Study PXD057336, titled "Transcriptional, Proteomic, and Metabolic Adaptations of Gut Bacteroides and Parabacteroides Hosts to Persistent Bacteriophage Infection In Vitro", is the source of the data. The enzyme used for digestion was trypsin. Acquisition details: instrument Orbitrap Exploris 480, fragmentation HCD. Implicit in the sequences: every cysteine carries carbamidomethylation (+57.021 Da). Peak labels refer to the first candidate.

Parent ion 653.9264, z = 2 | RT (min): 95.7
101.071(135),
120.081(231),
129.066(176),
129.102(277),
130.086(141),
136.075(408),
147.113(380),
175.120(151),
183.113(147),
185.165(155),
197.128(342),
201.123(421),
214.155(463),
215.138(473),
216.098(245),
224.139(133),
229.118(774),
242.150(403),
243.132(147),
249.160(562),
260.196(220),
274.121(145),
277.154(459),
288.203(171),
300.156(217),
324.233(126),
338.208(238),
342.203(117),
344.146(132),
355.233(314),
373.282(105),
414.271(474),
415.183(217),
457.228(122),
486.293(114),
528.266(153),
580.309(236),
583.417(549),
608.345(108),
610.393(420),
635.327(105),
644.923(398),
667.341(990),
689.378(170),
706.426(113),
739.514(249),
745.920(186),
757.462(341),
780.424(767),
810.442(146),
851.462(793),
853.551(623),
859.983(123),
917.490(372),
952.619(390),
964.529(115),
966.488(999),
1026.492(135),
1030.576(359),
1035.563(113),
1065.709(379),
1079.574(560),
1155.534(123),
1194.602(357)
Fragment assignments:
147.113: y1
260.196: y2
373.282: y3
583.417: y5
739.514: y7
853.551: y8
952.619: y9
1065.709: y10
242.150: b2
355.233: b3
129.102: y1-H2O
130.086: y1-NH3
224.139: b2-H2O
338.208: b3-NH3
608.345: b6-NH3
706.426: b7-H2O
101.071: a1
214.155: a2
644.923: precursor-H2O^2
Peptide candidates:
#1 QLLVNGVPILIK	firm, 99%
Mods: none; Molecular formula: C62H111N15O15; Monoisotopic mass: 1305.8384 Da; Error: -0.1 ppm; Observed mass: 1305.838 Da
Probably co-isolated: LDLDALSYELR [z=2] - y1 175.120, b2 229.118, y2 288.203, b3 342.203, b4 457.228, b5 528.266, y4 580.309, y5 667.341, y6 780.424, y7 851.462, y8 966.488, y9 1079.574, y10 1194.602